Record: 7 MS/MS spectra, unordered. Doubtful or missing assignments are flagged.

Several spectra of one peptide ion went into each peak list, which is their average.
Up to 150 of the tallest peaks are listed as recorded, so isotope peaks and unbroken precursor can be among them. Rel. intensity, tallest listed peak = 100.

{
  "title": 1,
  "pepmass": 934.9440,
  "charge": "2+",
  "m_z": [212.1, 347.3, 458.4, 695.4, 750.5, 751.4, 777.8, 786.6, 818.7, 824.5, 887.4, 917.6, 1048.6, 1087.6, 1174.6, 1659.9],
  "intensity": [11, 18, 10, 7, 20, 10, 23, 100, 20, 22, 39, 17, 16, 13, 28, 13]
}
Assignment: LPSPNGESTVDC(+57.02)HQISK
Assignment confidence: 0.90
Monoisotopic mass: 1867.8734 Da; Matched intensity: 64%
Fragment matches:
y3	347.3
y4-17	458.4
b7	695.4
y14^2	786.6
b15^2	818.7
y7	887.4
y9	1087.6
y10	1174.6

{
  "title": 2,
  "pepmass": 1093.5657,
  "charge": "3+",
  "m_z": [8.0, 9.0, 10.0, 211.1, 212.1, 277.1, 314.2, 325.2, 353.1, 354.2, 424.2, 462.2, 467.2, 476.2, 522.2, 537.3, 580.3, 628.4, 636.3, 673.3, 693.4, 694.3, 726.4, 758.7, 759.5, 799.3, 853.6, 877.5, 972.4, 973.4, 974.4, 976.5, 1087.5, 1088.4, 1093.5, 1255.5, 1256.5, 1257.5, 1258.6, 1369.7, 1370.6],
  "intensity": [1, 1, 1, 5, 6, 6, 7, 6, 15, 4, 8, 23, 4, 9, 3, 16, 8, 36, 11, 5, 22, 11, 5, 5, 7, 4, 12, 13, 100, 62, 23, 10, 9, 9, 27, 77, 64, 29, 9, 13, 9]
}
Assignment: LGGIPVGVIAVETQ(+0.98)TVM(+15.99)QVIPADPGQ(+0.98)LDSAER
Assignment confidence: 0.55
Close rivals: LGGIPVGVIAVETQTVM(+15.99)Q(+0.98)VIPADPGQ(+0.98)LDSAER [0.30]
Fragment matches for the first candidate:
y4	462.2
b6	537.3
y11^2	580.3
y6-17	673.3
b8	693.4
b8 iso1	694.3
b16-18^2	759.5
y15^2	799.3
b10	877.5
y18^2	972.4
y9	973.4
y9 iso1	974.4
b11	976.5
y10	1088.4
y12	1256.5
y12 iso1	1257.5
y13	1369.7
y13 iso1	1370.6

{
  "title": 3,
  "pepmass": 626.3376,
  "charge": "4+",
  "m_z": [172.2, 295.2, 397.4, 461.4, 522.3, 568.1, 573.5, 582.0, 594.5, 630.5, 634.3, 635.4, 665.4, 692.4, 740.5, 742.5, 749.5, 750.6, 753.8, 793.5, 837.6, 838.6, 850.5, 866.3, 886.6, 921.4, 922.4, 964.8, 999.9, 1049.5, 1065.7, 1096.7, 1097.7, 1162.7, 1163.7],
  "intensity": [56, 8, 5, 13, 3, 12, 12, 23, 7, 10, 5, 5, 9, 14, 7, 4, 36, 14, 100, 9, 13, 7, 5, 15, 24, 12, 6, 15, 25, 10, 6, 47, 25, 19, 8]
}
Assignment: MLPSQSQHQQQLPLHGLTFAIK
Assignment confidence: 0.90
Monoisotopic mass: 2501.3213 Da; Matched intensity: 51%
Fragment matches:
y4-17	461.4
y6 or y18^3	692.4
y7	749.5
y7 iso1	750.6
y20^3	753.8
y15^2	866.3
y8	886.6
y17-18^2	964.8
y10	1096.7
y10 iso1	1097.7

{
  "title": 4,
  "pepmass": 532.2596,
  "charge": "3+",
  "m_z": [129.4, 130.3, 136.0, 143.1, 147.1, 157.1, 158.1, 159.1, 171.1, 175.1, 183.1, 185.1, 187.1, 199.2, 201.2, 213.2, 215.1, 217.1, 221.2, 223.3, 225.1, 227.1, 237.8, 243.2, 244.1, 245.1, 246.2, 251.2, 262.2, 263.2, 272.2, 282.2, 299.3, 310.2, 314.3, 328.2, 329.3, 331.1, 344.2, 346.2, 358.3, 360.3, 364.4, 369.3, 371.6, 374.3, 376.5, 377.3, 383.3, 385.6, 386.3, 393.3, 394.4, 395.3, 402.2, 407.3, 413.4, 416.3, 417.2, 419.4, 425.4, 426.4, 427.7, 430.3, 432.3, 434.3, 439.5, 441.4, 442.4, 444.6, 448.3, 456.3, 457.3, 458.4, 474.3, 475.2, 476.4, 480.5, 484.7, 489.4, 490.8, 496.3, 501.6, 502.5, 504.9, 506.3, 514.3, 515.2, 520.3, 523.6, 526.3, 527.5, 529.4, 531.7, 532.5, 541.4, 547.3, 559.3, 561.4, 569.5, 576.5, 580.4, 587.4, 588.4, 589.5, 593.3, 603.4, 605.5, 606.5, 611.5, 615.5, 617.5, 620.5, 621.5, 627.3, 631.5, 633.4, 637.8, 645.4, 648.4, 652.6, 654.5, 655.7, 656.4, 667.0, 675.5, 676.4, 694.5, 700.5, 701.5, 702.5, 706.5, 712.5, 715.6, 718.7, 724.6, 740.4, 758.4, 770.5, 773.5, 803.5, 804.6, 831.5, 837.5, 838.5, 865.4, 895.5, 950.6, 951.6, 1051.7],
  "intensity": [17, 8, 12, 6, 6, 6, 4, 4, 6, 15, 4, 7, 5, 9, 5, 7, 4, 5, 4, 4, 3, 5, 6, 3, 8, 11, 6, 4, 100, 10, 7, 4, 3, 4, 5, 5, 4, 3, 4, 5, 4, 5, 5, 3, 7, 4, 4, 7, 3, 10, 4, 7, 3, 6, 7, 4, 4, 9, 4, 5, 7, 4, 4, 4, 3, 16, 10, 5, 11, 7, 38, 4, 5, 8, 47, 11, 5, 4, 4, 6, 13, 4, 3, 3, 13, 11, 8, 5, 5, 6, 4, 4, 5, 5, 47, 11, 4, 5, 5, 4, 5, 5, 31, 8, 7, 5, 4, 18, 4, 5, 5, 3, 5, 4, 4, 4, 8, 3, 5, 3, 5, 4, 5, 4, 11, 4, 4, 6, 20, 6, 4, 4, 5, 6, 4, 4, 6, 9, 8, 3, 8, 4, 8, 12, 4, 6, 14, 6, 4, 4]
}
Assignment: M(+15.99)DGSHTLHIIPDSR
Assignment confidence: 0.99
Monoisotopic mass: 1593.7569 Da; Matched intensity: 33%
Fragment matches:
y1	175.1
b2-18 or y2-17	245.1
y2	262.2
y3	377.3
b8^2	448.3
y4	474.3
y4 iso1	475.2
b9^2	504.9
y5	587.4
y5 iso1	588.4
b6	645.4
y12^2	667.0
y6	700.5
y6 iso1	701.5
b7	758.4
y7	837.5
y7 iso1	838.5
b8	895.5
y8	950.6
y8 iso1	951.6
y9	1051.7

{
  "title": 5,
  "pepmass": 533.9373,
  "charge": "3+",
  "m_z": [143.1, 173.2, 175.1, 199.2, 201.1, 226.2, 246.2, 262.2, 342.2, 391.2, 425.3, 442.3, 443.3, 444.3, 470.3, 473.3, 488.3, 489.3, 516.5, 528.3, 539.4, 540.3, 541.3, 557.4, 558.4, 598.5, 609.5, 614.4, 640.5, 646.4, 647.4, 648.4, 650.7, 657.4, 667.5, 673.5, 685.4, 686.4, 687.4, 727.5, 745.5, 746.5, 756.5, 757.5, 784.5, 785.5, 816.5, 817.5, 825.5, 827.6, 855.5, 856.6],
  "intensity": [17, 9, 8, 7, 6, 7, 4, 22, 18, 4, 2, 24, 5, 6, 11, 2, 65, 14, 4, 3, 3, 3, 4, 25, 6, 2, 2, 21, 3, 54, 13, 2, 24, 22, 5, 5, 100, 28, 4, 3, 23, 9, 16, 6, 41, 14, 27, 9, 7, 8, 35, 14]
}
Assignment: RAVDN(+0.98)GAVAVSAPEDK
Assignment confidence: 0.99
Monoisotopic mass: 1598.7900 Da; Matched intensity: 77%
Fragment matches:
y2	262.2
y3	391.2
b4-17	425.3
b4	442.3
b4 iso1	443.3
y4-18	470.3
y4	488.3
y4 iso1	489.3
b5-18	539.4
y5-18	541.3
b5	557.4
b5 iso1	558.4
b6	614.4
y6	646.4
y6 iso1	647.4
a7	657.4
b7-18	667.5
b7	685.4
b7 iso1	686.4
y7	745.5
y7 iso1	746.5
b8	784.5
b8 iso1	785.5
y8	816.5
y8 iso1	817.5
b9	855.5
b9 iso1	856.6

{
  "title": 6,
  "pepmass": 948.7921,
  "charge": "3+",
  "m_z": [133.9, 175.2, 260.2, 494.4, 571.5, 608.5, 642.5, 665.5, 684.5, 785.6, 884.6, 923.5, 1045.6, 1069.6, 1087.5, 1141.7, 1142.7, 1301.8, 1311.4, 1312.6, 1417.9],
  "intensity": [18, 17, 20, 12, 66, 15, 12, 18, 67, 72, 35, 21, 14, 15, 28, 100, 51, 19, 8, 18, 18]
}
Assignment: QHFVLEEGM(+15.99)LEVDC(+57.02)PC(+57.02)VTPEVVLK
Assignment confidence: 0.90
Monoisotopic mass: 2843.3544 Da; Matched intensity: 89%
Fragment matches:
b2^2	133.9
y2	260.2
b4-18	494.4
y10^2	571.5
b5-17	608.5
b11^2	665.5
y6	684.5
y7	785.6
y8	884.6
b8-17	923.5
b9-18	1069.6
b9	1087.5
y10	1141.7
y10 iso1	1142.7
y11	1301.8
b11-17	1312.6

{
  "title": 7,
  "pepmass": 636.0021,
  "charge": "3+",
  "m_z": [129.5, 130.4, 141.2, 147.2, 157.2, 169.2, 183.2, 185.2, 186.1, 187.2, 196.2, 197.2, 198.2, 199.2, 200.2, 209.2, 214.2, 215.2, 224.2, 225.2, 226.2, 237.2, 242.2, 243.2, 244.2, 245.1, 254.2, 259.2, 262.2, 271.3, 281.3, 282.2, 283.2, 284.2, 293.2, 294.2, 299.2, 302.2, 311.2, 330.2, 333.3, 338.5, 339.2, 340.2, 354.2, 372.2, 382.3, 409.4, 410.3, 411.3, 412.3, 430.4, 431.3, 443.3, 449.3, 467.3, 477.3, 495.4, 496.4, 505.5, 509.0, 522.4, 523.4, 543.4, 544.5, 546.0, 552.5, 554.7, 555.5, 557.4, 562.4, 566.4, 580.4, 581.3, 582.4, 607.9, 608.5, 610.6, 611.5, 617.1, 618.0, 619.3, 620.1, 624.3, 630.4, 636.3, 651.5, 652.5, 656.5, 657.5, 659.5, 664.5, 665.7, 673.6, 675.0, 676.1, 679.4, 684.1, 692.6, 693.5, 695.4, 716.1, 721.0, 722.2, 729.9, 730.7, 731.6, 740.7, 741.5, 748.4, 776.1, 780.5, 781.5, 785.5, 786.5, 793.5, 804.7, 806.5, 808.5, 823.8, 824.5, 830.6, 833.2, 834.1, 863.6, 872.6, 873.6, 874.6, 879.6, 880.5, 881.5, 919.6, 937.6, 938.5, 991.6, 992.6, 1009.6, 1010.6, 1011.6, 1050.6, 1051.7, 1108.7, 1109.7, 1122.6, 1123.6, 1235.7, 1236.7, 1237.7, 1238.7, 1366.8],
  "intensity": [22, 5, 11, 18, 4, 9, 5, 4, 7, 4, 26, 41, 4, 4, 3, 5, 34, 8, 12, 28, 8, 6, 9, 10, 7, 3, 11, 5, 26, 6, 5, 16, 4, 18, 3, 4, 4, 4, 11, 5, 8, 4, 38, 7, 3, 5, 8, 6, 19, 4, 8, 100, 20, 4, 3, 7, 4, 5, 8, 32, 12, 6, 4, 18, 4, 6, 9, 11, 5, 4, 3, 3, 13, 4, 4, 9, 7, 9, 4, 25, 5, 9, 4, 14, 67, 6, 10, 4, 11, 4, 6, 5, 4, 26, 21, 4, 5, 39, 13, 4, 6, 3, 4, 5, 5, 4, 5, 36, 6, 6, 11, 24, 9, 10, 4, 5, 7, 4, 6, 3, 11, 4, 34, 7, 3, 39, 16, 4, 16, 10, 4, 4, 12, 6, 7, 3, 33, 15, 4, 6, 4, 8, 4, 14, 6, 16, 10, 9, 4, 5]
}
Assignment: QLGGALEEVHSELLPADK
Assignment confidence: 0.99
Monoisotopic mass: 1904.9844 Da; Matched intensity: 57%
Fragment matches:
y1	147.2
a2	214.2
b2-18	224.2
b2-17	225.2
b2	242.2
y2	262.2
a3	271.3
b3-17	282.2
b3	299.2
y3	333.3
b4-17	339.2
b5-18	409.4
b5-17	410.3
b5-17 iso1	411.3
y4-18	412.3
y4	430.4
y4 iso1	431.3
y9^2	505.5
b10-18^2	509.0
b6-18	522.4
y5	543.4
y5 iso1	544.5
b11-18^2	552.5
y10^2	554.7
y11-18^2	610.6
b12-18^2	617.1
y11^2	619.3
p-18^3	630.4
b7-18	651.5
y6	656.5
y6 iso1	657.5
b13-18^2	673.6
y12-18^2	675.0
y12^2	684.1
y13^2	740.7
y14^2	776.1
b8-18	780.5
y7	785.5
y7 iso1	786.5
y16^2	833.2
y8	872.6
y8 iso1	873.6
b9-18	879.6
y9	1009.6
y9 iso1	1010.6
y10	1108.7
y10 iso1	1109.7
y12	1366.8

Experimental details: Species of origin: Zea mays. Fragmentation: HCD. Fragment tolerance: 0.5 m/z.